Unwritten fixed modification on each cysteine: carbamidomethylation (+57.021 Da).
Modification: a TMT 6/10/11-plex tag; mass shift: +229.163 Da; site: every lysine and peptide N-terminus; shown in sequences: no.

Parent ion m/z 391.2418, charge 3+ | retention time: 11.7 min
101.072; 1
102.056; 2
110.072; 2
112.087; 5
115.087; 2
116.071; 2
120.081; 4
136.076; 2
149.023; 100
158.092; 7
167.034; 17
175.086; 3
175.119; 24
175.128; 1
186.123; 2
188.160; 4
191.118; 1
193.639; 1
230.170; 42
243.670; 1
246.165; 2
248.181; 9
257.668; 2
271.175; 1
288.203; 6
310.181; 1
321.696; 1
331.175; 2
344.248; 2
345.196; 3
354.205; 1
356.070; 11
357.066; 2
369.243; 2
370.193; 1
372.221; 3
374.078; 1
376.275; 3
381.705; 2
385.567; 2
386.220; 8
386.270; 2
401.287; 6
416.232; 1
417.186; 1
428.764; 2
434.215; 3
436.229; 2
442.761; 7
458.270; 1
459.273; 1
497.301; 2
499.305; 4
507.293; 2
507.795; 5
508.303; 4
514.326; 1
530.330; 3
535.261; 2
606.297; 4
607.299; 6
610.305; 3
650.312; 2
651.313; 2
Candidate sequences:
#1 RQQELLR (99%)
Mods: only the fixed ones | Precursor error: -0.0 ppm | Explained intensity: 36% | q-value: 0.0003 | Residues the ladder does not order: none
Annotated peaks: y(1) at 175.119, y(2) at 288.203, y(3) at 401.287, y(4) at 530.330, b(1) at 386.270, b(1)²⁺ at 193.639, b(2) at 514.326, b(2)²⁺ at 257.668, b(3)²⁺ at 321.696, b(4)²⁺ at 386.220, b(5)²⁺ at 442.761, b(6)²⁺ at 499.305, y(1)-NH3 at 158.092, y(2)-NH3 at 271.175, b(2)-NH3 at 497.301, precursor-NH3³⁺ at 385.567, imm(Q) at 101.072, imm(E) at 102.056, imm(R-NH3) at 112.087, cleaved tag at 230.170

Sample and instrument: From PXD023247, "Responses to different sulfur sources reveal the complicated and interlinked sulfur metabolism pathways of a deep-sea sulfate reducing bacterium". Taxonomy: Oceanidesulfovibrio marinus. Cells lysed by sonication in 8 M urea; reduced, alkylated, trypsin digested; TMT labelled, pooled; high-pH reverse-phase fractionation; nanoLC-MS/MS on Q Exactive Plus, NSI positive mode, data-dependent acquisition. Sample conditions: run type: fraction series; strain: CS1; material: cells. Enzyme used for proteolysis: trypsin. Precursors were fragmented using HCD; instrument: Q Exactive Plus.